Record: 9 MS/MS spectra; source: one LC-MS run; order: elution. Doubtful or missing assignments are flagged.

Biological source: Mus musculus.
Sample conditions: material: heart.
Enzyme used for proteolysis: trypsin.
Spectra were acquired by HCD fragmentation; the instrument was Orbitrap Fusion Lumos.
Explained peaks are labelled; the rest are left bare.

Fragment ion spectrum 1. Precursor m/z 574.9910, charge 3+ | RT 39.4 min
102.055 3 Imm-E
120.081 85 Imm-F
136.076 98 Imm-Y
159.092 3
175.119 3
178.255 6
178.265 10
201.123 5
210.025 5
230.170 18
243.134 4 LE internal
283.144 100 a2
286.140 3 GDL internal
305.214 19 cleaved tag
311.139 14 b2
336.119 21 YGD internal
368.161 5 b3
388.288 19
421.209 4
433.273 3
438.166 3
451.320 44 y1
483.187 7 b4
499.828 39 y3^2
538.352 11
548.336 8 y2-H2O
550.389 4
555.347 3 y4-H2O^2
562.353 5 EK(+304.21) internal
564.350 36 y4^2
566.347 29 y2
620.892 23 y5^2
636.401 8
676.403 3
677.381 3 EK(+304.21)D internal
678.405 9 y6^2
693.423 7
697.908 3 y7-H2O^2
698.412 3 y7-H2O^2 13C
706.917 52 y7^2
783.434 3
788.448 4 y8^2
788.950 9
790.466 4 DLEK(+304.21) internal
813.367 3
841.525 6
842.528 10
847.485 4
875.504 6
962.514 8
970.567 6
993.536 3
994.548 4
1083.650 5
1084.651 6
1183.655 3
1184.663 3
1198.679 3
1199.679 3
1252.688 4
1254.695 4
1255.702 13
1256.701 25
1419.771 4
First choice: FYGDLEK(+304.21)DK(+304.21)
Confidence: 0.99
Not ruled out: none in contention
Error: +1.5 ppm
Protein's organism: Mus musculus
Observed mass: 1721.951 Da

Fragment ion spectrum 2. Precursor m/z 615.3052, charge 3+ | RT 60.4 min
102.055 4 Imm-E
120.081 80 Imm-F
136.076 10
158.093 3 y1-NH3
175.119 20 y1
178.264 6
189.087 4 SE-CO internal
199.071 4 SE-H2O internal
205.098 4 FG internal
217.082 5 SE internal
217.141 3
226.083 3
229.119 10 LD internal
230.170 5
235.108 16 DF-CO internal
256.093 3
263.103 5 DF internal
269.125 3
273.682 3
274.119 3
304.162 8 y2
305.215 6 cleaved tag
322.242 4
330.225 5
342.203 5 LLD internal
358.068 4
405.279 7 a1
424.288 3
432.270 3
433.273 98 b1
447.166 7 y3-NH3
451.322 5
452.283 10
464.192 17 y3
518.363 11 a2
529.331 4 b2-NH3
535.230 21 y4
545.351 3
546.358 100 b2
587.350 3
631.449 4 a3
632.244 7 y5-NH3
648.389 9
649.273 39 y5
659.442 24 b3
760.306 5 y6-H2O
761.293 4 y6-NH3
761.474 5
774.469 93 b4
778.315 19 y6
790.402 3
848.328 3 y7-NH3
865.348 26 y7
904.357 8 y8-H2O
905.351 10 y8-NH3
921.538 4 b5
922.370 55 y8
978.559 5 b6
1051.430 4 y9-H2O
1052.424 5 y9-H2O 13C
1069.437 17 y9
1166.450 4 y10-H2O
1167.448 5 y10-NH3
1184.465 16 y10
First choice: (+304.21)-QLLDFGSENAC(+57.02)ER selected as M+1
Confidence: 0.99
Not ruled out: none in contention
Protein's organism: Mus musculus
Observed mass: 1842.894 Da (M+1 peak)

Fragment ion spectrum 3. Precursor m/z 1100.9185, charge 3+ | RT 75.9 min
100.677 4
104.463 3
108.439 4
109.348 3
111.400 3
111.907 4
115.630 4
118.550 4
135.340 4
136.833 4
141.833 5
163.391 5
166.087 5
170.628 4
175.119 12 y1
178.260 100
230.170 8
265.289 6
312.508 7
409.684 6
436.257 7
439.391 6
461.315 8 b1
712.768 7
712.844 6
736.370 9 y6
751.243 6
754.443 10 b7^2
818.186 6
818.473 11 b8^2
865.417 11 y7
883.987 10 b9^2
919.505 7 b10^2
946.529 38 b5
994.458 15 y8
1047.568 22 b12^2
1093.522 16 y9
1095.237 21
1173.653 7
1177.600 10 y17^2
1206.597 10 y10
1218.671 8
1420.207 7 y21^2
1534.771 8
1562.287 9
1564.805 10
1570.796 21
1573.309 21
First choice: (+304.21)-RLQEDK(+304.21)EQMAQQLVEETQGFQR selected as M+1
Confidence: 0.99
Not ruled out: none in contention
Protein's organism: Mus musculus
Observed mass: 3299.734 Da (M+1 peak)

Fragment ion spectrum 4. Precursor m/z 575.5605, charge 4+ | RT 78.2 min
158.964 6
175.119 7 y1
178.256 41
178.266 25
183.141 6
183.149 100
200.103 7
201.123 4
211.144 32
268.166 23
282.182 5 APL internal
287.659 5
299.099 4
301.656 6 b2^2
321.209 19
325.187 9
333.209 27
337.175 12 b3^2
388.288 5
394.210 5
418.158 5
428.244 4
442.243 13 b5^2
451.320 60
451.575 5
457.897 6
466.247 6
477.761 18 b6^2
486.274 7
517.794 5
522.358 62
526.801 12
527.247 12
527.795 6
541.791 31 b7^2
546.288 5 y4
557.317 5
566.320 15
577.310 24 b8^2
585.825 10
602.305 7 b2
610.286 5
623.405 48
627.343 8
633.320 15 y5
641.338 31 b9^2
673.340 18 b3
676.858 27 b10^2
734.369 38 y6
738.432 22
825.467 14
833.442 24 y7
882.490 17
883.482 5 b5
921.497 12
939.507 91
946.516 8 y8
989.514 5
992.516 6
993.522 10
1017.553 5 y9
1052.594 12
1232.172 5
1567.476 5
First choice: (+304.21)-C(+57.02)HAPLAQAQALVTSELER selected as M+1
Confidence: 0.99
Not ruled out: none in contention
Protein's organism: Mus musculus
Observed mass: 2298.213 Da (M+1 peak)

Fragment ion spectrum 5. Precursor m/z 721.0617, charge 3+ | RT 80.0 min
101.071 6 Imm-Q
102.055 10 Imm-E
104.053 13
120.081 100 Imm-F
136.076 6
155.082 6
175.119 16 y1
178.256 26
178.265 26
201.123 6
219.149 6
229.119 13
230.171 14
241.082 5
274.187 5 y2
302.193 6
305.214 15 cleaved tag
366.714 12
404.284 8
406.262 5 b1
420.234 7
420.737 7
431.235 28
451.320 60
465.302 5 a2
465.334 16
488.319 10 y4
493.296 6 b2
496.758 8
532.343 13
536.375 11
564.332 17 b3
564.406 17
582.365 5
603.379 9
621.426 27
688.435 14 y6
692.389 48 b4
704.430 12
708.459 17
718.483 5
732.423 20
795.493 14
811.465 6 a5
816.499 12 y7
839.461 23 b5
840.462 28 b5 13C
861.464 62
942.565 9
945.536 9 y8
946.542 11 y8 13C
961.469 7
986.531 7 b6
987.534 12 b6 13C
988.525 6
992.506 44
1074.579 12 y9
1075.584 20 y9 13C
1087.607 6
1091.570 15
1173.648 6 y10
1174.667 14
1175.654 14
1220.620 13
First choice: (+304.21)-TSAQFFVEEQSITIVR selected as M+2
Confidence: 0.99
Not ruled out: none in contention
Protein's organism: Mus musculus
Observed mass: 2160.163 Da (M+2 peak)

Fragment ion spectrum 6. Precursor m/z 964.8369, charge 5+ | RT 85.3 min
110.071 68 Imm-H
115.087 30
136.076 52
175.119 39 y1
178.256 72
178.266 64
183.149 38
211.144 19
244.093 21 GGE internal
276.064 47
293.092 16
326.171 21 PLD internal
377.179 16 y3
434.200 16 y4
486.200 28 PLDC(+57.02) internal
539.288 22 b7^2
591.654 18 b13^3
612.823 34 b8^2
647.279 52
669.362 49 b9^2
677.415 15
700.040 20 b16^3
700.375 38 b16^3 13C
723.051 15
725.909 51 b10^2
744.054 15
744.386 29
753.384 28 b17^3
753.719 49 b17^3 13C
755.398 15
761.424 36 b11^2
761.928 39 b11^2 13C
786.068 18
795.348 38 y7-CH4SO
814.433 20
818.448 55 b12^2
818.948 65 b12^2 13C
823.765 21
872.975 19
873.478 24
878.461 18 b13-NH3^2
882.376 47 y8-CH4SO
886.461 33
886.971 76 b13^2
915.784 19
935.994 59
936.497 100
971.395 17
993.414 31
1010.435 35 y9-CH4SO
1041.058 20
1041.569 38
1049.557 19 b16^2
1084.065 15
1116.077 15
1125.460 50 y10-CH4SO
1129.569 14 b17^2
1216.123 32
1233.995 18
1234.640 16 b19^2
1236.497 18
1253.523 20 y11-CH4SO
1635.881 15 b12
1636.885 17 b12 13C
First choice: (+304.21)-AREGVMEFLLANHPLDC(+57.02)PIC(+57.02)DQGGEC(+57.02)DLQDQSM(+15.99)MFGSDR selected as M+1
Confidence: 0.45
Not ruled out: (+304.21)-AREGVMEFLLANHPLDC(+57.02)PIC(+57.02)DQGGEC(+57.02)DLQDQSMM(+15.99)FGSDR selected as M+1, probability 0.40; something else, probability 0.15
Protein's organism: Mus musculus
Observed mass: 4819.148 Da (M+1 peak)

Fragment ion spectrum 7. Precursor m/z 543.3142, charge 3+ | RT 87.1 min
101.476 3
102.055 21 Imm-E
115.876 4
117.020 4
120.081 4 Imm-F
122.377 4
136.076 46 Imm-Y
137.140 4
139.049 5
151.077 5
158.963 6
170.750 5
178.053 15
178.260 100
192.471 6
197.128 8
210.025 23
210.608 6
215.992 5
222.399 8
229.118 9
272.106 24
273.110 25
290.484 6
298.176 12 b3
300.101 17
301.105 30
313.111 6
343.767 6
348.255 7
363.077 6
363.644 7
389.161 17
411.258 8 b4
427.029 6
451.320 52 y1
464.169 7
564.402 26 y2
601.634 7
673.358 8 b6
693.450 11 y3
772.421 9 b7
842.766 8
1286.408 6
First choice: TPVLFDVYEIK(+304.21)
Confidence: 0.99
Not ruled out: none in contention
Error: +0.9 ppm
Protein's organism: Mus musculus
Observed mass: 1626.921 Da

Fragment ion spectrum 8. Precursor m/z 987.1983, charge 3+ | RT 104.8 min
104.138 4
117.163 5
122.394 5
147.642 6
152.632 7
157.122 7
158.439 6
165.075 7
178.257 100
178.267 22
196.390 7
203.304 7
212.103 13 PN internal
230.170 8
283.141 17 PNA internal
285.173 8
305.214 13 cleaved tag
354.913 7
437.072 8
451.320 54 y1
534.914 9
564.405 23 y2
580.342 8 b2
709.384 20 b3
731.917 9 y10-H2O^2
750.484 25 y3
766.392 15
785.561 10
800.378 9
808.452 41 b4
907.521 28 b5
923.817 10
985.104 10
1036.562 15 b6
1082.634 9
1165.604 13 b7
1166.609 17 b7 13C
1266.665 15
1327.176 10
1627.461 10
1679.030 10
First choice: (+304.21)-FQEVVEETPNALSQTTEWLK(+304.21) selected as M+2
Confidence: 0.90
Not ruled out: (+304.21)-FQEVVEETPN(+0.98)ALSQTTEWLK(+304.21) selected as M+1, probability 0.05
Protein's organism: Mus musculus
Observed mass: 2958.573 Da (M+2 peak)

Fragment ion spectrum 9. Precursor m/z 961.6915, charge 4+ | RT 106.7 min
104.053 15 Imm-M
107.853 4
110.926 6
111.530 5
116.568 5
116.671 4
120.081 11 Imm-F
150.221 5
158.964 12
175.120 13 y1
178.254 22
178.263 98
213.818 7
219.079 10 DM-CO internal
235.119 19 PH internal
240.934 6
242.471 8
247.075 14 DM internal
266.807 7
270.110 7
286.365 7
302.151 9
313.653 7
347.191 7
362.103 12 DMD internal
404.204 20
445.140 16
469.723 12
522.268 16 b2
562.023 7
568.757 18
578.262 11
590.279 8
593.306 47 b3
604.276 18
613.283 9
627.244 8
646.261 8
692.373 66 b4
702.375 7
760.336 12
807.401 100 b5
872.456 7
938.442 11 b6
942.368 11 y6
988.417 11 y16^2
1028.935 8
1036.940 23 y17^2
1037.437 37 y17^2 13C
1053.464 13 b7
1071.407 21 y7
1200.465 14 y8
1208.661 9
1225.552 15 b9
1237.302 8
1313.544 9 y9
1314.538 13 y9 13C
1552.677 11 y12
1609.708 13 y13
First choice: (+304.21)-GC(+57.02)AVDMDTALATFIPHDNGPAAIEEC(+57.02)C(+57.02)NWFR selected as M+1
Confidence: 0.95
Not ruled out: none in contention
Protein's organism: Mus musculus
Observed mass: 3842.737 Da (M+1 peak)